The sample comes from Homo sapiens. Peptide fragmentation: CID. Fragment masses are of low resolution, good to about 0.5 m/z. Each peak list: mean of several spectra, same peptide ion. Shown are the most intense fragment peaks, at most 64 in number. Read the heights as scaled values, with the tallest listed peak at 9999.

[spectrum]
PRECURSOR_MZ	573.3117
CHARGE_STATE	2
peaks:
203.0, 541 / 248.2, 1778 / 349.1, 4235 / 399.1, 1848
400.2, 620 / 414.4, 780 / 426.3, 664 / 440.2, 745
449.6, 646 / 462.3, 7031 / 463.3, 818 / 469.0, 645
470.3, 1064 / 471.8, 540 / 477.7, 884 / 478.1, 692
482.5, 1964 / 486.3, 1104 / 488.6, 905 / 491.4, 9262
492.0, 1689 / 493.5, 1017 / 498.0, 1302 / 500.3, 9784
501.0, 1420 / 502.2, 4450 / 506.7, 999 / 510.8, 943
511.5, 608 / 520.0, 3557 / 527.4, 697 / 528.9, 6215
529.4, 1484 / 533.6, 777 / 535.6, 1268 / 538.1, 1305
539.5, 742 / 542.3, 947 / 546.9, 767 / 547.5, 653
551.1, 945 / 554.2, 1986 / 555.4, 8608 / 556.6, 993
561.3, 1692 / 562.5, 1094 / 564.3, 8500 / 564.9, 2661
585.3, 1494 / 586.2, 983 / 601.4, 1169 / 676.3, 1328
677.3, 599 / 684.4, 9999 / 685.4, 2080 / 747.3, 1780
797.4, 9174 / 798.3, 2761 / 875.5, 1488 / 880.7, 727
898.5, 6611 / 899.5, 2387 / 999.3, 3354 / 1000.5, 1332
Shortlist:
1) AAQKADVLTTGA - 99%
Elemental formula: C48H84N14O18
Calculated mass: 1144.6088 Da
Cleavages seen: 10 of 11
Protein match: Catalase (CAT, P04040)
Position in protein: 20-31
Species: Homo sapiens
Order not fixed by the main ion series: G11-A12
Marked peaks: [(248.2, "y3"), (349.1, "y4"), (462.3, "y5"), (561.3, "y6"), (676.3, "y7"), (747.3, "y8"), (875.5, "y9"), (502.2, "y10^2+"), (538.1, "y11^2+"), (399.1, "b4"), (470.3, "b5"), (585.3, "b6"), (684.4, "b7"), (797.4, "b8"), (898.5, "b9"), (999.3, "b10"), (500.3, "b10^2+"), (528.9, "b11^2+ or y11-H2O^2+"), (564.3, "prec-H2O^2+"), (400.2, "b4 13C"), (463.3, "y5 13C"), (677.3, "y7 13C"), (685.4, "b7 13C"), (798.3, "b8 13C"), (899.5, "b9 13C")]